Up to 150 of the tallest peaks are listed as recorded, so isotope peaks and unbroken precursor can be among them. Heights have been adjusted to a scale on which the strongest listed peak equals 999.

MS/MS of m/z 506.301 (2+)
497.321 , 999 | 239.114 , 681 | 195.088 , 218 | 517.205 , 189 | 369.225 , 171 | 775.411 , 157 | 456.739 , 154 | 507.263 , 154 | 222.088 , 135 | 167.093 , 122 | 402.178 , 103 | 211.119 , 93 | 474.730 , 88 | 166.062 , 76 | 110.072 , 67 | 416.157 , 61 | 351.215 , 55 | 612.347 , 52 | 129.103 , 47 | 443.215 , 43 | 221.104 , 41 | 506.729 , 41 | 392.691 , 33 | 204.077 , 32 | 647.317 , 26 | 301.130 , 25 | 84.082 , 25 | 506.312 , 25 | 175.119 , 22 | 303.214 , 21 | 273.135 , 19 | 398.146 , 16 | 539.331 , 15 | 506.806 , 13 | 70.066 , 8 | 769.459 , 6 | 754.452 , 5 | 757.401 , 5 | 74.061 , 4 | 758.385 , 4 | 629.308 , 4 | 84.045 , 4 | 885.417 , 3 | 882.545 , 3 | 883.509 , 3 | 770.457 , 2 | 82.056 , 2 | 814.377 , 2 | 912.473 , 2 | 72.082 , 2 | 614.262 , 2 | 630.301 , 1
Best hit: KESKPLPGR 0.90
Elemental formula: C44H78N14O13
Monoisotopic mass: 1010.5873 Da
Matched intensity: 6%
Backbone bonds with an ion: 4 of 8
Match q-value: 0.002
Protein match: Cytoskeleton-associated protein 5 (Ckap5, A2AGT5)
Protein's organism: Mus musculus
Measured neutral mass: 1010.587 Da
Fragment annotation: 369.225 is y7-NH3 2+, 84.082 is K-NH3 immonium, 175.119 is y1, 539.331 is y5, 70.066 is P immonium, 754.452 is y7, 84.045 is E-H2O immonium, 883.509 is y8

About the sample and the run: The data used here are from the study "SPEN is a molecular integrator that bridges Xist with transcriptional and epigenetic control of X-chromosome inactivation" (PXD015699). In terms of species, the sample is from Mus musculus. Experimental condition: material: nuclear extract; extract: GFP-trap immunoprecipitate. The proteins underwent trypsin digestion. The mass spectrometer used was Q Exactive HF-X, with HCD as the fragmentation method.